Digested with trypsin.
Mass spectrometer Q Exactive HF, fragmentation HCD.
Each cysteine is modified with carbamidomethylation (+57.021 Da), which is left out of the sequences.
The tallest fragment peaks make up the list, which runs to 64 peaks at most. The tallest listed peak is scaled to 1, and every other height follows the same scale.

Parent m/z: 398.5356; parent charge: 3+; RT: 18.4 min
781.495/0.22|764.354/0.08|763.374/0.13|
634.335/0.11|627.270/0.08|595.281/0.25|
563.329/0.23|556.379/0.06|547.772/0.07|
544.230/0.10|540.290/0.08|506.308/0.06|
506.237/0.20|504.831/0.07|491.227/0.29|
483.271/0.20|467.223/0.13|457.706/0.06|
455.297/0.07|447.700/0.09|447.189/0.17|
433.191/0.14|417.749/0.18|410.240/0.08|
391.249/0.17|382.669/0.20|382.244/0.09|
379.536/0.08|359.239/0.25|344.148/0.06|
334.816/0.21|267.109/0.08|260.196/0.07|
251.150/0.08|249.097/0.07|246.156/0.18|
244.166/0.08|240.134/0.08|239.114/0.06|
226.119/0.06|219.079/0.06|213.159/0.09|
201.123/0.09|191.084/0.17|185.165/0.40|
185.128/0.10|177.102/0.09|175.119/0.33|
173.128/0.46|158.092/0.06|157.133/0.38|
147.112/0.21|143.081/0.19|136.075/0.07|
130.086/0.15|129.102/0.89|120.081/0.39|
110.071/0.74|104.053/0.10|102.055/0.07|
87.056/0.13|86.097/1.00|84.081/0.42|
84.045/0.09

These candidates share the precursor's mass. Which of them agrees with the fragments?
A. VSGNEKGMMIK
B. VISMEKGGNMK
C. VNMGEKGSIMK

Selected: B, VISMEKGGNMK. Matching b and y ions: 3 for A, 7 for B and 2 for C.

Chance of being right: 90%
Peak assignments:
- 84.05: E-H2O immonium
- 84.08: K-NH3 immonium
- 86.10: L/I immonium
- 87.06: N immonium
- 102.06: E immonium
- 104.05: M immonium
- 129.10: y1-H2O
- 130.09: y1-NH3
- 147.11: y1
- 185.17: a2
- 213.16: b2
- 491.23: y9 2+
- 506.24: y5
- 547.77: y10 2+
- 634.34: y6
- 763.37: y7